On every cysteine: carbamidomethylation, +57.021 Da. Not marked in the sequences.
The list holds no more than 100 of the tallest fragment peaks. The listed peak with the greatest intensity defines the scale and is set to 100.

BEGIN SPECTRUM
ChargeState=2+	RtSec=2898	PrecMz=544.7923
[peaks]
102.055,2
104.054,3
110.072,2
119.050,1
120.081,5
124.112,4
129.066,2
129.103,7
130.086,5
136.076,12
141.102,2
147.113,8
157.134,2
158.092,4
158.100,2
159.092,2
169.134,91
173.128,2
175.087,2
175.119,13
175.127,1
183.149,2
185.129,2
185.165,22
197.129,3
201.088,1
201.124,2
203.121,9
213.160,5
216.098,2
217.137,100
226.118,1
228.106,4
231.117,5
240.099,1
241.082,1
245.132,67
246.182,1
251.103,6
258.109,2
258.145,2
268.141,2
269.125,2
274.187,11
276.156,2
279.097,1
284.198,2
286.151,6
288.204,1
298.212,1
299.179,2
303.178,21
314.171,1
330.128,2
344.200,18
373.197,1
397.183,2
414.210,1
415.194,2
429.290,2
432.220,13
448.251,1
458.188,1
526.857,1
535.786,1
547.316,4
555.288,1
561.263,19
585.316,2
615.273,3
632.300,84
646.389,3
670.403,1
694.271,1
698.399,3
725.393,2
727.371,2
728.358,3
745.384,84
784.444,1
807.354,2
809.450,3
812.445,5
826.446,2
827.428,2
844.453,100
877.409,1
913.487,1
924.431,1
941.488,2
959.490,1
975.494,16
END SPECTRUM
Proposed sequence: LMVIAEEQR - very strong, 99%
PTMs: none | Molecular formula: C46H81N13O15S | Calculated mass: 1087.5696 Da | Precursor error: +0.4 ppm | Matched intensity: 73% | Cleavages seen: 8 of 8 | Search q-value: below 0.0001 | Measured neutral mass: 1087.570 Da
Marked peaks: 844.453 (y7), 217.137 (a2), 632.300 (y5), 745.384 (y6), 245.132 (b2), 185.165 (VI-CO internal), 303.178 (y2), 561.263 (y4), 344.200 (b3), 975.494 (y8), 175.119 (y1), 432.220 (y3), 203.121 (MV-CO internal), 286.151 (y2-NH3), 213.160 (VI internal), 231.117 (MV internal), 158.092 (y1-NH3), 615.273 (y5-NH3), 728.358 (y6-NH3), 104.054 (M immonium), 284.198 (VIA internal), 185.129 (IA internal), 415.194 (y3-NH3), 827.428 (y7-NH3), 826.446 (y7-H2O), 330.128 (AEE internal), 157.134 (IA-CO internal), 102.055 (E immonium), 727.371 (y6-H2O), 258.109 (EQ internal), 201.088 (AE internal), 373.197 (y6^2+), 414.210 (y3-H2O), 314.171 (IAE internal), 240.099 (EQ-H2O internal), 458.188 (AEEQ internal), 535.786 (p-H2O^2+)

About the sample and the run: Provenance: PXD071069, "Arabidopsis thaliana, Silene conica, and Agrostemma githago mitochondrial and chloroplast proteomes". The study asks how loss of mitochondrial tRNA and ribosomal protein genes has reshaped the mitochondrial translation machinery, by comparing proteomes of purified mitochondria, purified chloroplasts and total leaf tissue across flowering plants with different mitochondrial gene content. Two biological replicates were taken per species and sample type. This subset holds the Arabidopsis thaliana purified chloroplast replicates. Sample conditions: organism: Arabidopsis thaliana; strain: Col-0; material: purified chloroplasts from rosette leaves; time: about 9 weeks after sowing; medium: potting mix, short day (10 h light); extract: PreOmics iST lysis, S-trap tryptic digest. Digestion of the proteins employed trypsin. The fragmentation method was HCD, and the measurements were made on Q Exactive HF.